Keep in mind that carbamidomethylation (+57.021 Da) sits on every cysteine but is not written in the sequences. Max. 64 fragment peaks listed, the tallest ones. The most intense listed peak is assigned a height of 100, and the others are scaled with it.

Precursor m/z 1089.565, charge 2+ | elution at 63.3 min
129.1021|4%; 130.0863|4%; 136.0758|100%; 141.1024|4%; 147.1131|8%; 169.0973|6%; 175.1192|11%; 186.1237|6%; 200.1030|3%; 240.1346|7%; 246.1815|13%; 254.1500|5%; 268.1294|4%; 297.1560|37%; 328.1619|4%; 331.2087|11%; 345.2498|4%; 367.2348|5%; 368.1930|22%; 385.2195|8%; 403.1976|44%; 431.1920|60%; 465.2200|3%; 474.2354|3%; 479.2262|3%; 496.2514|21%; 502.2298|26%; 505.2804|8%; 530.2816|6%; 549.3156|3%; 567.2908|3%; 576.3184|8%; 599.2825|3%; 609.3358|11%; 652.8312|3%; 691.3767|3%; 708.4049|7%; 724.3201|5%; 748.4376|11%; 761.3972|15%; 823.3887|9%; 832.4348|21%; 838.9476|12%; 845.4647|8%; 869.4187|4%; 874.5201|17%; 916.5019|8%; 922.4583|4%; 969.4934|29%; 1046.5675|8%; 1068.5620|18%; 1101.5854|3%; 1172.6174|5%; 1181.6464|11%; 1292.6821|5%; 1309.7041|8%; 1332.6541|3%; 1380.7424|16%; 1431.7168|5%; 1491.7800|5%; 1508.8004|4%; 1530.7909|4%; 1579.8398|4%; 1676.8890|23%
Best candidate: [-17.0265]-QGVYAPAQAQIVHAGQACVVK, probability 0.99
Modified residues: cyclisation to pyroglutamate on the N-terminus | Elemental formula: C96H152N28O28S | Calculated monoisotopic mass: 2177.1052 Da | Matched intensity: 78% | Cleavages seen: 17 of 20 | Protein: MAM domain-containing glycosylphosphatidylinositol anchor protein 1 (MDGA1, Q8NFP4) | Residues: 19-39 | Taxon: Homo sapiens
Matched peaks:
147.1131,y1
246.1815,y2
345.2498,y3
505.2804,y4
576.3184,y5
761.3972,y7
832.4348,y8
969.4934,y9
1068.5620,y10
1181.6464,y11
1309.7041,y12
1380.7424,y13
1508.8004,y14
1579.8398,y15
1676.8890,y16
838.9476,y16^2
268.1294,b3
431.1920,b4
502.2298,b5
599.2825,b6
869.4187,b9
129.1021,y1-H2O
130.0863,y1-NH3
1292.6821,y12-NH3
1491.7800,y14-NH3
240.1346,a3
403.1976,a4
474.2354,a5
141.1024,int(AP-CO)
169.0973,int(AP)
200.1030,int(AQ)
297.1560,int(PAQ)
328.1619,int(QAQ)
368.1930,int(APAQ)
496.2514,int(PAQAQ)
609.3358,int(PAQAQI)
136.0758,imm(Y)

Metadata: This sample is of Homo sapiens origin. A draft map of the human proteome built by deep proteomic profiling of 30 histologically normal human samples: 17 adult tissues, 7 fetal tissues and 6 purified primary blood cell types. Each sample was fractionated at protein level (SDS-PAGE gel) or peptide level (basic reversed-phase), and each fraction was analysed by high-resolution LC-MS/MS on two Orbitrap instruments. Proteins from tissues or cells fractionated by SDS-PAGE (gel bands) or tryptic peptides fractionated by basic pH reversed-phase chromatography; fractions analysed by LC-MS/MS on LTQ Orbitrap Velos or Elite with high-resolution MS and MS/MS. Precursor fragmentation: HCD.